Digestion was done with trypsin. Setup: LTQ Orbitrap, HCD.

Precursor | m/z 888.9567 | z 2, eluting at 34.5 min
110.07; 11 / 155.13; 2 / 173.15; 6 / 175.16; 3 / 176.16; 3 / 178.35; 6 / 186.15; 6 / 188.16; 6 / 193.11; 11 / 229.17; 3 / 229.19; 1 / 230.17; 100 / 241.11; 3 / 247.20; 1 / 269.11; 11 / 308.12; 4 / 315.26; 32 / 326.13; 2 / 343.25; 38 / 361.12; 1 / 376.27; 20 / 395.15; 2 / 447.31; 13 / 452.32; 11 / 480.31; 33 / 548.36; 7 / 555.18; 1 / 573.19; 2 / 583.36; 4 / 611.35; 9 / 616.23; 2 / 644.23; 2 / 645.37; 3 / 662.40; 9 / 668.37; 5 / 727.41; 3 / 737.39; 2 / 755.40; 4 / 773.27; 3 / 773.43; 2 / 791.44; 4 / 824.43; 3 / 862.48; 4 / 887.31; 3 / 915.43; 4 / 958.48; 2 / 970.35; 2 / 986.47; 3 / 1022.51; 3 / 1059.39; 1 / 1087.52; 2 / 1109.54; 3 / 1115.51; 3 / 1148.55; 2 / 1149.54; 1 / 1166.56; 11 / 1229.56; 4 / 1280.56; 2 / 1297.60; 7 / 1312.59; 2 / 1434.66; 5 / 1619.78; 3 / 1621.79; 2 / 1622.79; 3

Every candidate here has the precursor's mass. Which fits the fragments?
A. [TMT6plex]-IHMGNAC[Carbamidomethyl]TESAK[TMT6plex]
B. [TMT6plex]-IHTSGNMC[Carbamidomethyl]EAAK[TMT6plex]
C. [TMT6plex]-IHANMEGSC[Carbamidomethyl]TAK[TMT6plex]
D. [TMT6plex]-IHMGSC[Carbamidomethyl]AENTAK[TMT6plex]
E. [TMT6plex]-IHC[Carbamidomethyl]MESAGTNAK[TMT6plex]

Candidate D.

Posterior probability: 0.99
Peak assignments: 230.17: intact tag | 343.25: b1+ | 480.31: b2+ | 315.26: a1+ | 376.27: y1+ | 447.31: y2+ | 110.07: imm. H | 452.32: a2+ | 1166.56: y9+ | 269.11: internal HM | 611.35: b3+ | 662.40: y4+ | 548.36: y3+ | 1297.60: y10+ | 668.37: b4+ | 1434.66: y11+ | 862.48: y6+ | 791.44: y5+ | 1229.56: b9+ | 755.40: b5+ | 583.36: a3+ | 915.43: b6+ | 1109.54: y8+ | 1022.51: y7+ | 727.41: a5+ | 1115.51: b8+ | 645.37: y4-NH3+ | 241.11: internal HM-CO | 986.47: b7+ | 1087.52: a8+ | 326.13: internal HMG | 958.48: a7+ | 737.39: b5-H2O+ | 1148.55: y9-H2O+ | 773.43: y5-H2O+ | 1312.59: b10-H2O+ | 1149.54: y9-NH3+ | 361.12: internal C[Carbamidomethyl]AE